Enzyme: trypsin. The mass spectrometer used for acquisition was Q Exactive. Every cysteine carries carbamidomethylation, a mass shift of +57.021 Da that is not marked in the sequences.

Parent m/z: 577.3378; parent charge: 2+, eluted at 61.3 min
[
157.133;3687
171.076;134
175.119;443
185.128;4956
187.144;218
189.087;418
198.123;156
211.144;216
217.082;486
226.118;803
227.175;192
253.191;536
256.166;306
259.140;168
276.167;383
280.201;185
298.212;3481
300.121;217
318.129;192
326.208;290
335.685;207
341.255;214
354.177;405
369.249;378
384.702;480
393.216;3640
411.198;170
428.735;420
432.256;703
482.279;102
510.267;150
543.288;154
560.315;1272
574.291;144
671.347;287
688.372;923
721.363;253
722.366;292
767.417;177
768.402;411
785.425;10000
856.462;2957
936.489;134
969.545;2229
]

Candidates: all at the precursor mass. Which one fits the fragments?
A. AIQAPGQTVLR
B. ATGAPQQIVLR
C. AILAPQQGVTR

It is C, AILAPQQGVTR. A count of matched b and y ions gives 4 for A, 2 for B and 13 for C.

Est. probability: 0.99
Peaks accounted for: 785.425 y7, 185.128 b2, 157.133 a2, 393.216 y7(2+), 298.212 b3, 856.462 y8, 969.545 y9, 560.315 y5, 688.372 y6, 226.118 internal PQ, 432.256 y4, 384.702 y7-17(2+), 175.119 y1, 428.735 y8(2+), 768.402 y7-17, 354.177 internal PQQ, 276.167 y2, 369.249 b4, 671.347 y6-17, 341.255 a4, 335.685 y6-18(2+), 227.175 internal IL, 280.201 b3-18, 767.417 y7-18, 411.198 internal PQQG, 259.140 y2-17, 198.123 internal PQ-28, 543.288 y5-17, 510.267 internal PQQGV